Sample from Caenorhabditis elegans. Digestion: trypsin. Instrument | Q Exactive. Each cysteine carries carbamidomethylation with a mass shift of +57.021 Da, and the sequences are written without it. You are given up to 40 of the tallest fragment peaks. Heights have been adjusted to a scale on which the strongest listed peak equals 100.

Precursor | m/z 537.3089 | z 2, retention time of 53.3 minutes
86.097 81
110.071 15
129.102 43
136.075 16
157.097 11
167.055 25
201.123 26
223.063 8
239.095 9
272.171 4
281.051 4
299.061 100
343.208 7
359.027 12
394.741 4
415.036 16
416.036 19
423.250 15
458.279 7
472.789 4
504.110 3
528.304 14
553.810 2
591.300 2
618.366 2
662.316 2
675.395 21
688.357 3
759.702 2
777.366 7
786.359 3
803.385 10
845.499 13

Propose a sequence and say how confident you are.
EVGLGFKAPR
Conf.: almost certain

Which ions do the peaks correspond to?
272.17 -> y2 | 343.21 -> y3 | 618.37 -> y5 | 675.40 -> y6 | 394.74 -> y7++ | 845.50 -> y8 | 423.25 -> y8++ | 472.79 -> y9++ | 201.12 -> a2 | 528.30 -> p-H2O++ | 86.10 -> immonium L/I

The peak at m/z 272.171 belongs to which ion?
The signal at m/z 272.171 corresponds to y2, namely the last 2 residues (PR), charge 1+.

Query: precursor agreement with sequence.
theoretical_mz=537.3087; error=+0.3 ppm.

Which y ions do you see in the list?
y2, y3, y5, y6, y7, y8 and y9.

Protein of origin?
Small ribosomal subunit protein uS17 (rps-11, Q20206), residues 36 to 45.